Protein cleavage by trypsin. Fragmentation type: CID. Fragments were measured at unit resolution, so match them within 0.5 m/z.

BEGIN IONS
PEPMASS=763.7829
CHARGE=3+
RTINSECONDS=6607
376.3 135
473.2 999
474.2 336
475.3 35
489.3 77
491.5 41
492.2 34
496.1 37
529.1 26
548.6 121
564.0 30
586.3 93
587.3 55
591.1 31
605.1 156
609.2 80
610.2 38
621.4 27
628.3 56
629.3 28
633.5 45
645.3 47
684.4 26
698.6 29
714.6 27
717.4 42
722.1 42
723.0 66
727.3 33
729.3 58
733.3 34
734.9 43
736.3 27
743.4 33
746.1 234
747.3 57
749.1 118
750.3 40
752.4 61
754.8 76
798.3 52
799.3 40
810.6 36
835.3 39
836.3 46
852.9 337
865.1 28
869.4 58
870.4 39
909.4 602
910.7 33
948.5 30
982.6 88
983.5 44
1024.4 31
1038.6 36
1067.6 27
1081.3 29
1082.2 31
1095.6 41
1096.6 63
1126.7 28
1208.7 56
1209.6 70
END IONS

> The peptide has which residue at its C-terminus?
K (lysine).

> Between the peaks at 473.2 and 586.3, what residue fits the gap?
The step is 113.1; leucine or isoleucine (L/I) has residue mass 113.1 and matches it.

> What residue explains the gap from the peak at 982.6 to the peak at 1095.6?
The residue mass of leucine or isoleucine (L/I) is 113.1, which matches the gap of 113.0.

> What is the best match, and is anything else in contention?
(+229.16)-DALVGLAILLGC(+57.02)DYLPK(+229.16)
Posterior probability: 0.99
Lower-ranked matches: none

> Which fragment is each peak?
| m/z | ion |
|---|---|
| 473.2 | y_2 |
| 909.4 | b_15^2 |
| 852.9 | b_14^2 |
| 474.2 | y_2 isotope |
| 746.1 | y_11^2 |
| 605.1 | b_10^2 |
| 376.3 | y_1 |
| 548.6 | b_9^2 |
| 586.3 | y_3 |
| 982.6 | b_8 |
| 869.4 | b_7 |
| 1208.7 | b_10 |
| 628.3 | b_4 |
| 983.5 | b_8 isotope |
| 1095.6 | b_9 |
| 870.4 | b_7 isotope |
| 1024.4 | y_6 |
| 629.3 | b_4 isotope |
| 529.1 | b_3 |

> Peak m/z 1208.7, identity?
Identity of m/z 1208.7: b_10 - the first 10 residues (DALVGLAILL), charge 1+.

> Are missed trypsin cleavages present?
Missed sites: 0.

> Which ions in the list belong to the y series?
y1, y2, y3, y6 and y11.

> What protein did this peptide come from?
Flap endonuclease GEN homolog 1 (GEN1, Q17RS7), residues 196 to 212.